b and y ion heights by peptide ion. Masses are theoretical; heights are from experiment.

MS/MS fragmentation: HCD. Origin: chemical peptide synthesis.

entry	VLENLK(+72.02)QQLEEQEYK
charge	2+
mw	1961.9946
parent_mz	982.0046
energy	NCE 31
m/e | int | assignment
147.113 | 9999 | y1
213.160 | 9403 | b2
310.176 | 8881 | y2
342.202 | 6357 | b3
439.219 | 3203 | y3
456.245 | 3269 | b4
567.277 | 8700 | y4
569.329 | 2810 | b5
696.320 | 6640 | y5
697.844 | 4069 | y10++
754.386 | 1312 | y11++
769.445 | 3208 | b6
825.362 | 5888 | y6
932.470 | 1872 | y14++
938.447 | 5873 | y7
1066.505 | 4035 | y8
1194.564 | 8070 | y9
1394.680 | 9101 | y10
1507.764 | 5595 | y11
1621.807 | 411 | y12

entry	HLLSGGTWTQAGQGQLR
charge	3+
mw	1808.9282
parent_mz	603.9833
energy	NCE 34
m/e | int | assignment
175.119 | 9999 | y1
251.150 | 837 | b2
288.203 | 972 | y2
473.283 | 1330 | y4
658.363 | 1880 | y6
666.357 | 1752 | b7
729.400 | 2624 | y7
852.436 | 534 | b8
857.459 | 1117 | y8

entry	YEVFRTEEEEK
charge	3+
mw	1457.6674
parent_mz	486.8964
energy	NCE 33
m/e | int | assignment
147.113 | 9999 | y1
203.103 | 498 | y3++
276.155 | 3964 | y2
293.113 | 3569 | b2
405.198 | 649 | y3
460.720 | 554 | y7++
534.254 | 2351 | y8++
583.788 | 6489 | y9++
648.309 | 3581 | y10++
764.331 | 338 | y6
920.432 | 342 | y7
1067.500 | 587 | y8

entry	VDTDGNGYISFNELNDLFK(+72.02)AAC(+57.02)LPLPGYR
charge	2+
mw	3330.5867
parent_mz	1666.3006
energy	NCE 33
m/e | int | assignment
175.119 | 3213 | y1
492.257 | 7094 | y4
702.393 | 9999 | y6
815.477 | 2761 | y7

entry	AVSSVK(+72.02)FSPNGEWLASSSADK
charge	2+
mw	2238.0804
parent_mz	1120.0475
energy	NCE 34
m/e | int | assignment
147.113 | 4836 | y1
171.113 | 6772 | b2
258.145 | 3049 | b3
333.177 | 3230 | y3
345.177 | 2345 | b4
594.273 | 8212 | y6
665.310 | 9999 | y7
778.394 | 3911 | y8
964.473 | 3916 | y9
1089.557 | 4807 | b10
1150.537 | 3911 | y11
1361.633 | 7040 | y13
1448.665 | 5615 | y14

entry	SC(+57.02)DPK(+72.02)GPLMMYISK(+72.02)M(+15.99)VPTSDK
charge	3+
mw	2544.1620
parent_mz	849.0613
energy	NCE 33
m/e | int | assignment
147.113 | 2445 | y1
262.140 | 908 | y2
349.172 | 1210 | y3
450.219 | 983 | y4
540.766 | 474 | y9++
547.272 | 9999 | y5
646.341 | 2224 | y6
717.287 | 1352 | b6
793.376 | 3083 | y7
993.492 | 1970 | y8
1080.524 | 4997 | y9
1193.608 | 1597 | y10
1356.672 | 941 | y11

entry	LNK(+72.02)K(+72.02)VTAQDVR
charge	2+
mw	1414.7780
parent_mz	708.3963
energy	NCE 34
m/e | int | assignment
175.119 | 1678 | y1
228.134 | 863 | b2
274.187 | 6547 | y2
389.214 | 816 | y3
428.250 | 4841 | b3
517.273 | 814 | y4
588.310 | 2337 | y5
594.833 | 871 | y9++
628.366 | 897 | b4
651.854 | 135 | y10++
689.358 | 8046 | y6
727.435 | 313 | b5
788.426 | 9999 | y7
988.542 | 7377 | y8
1188.658 | 2780 | y9
1302.701 | 251 | y10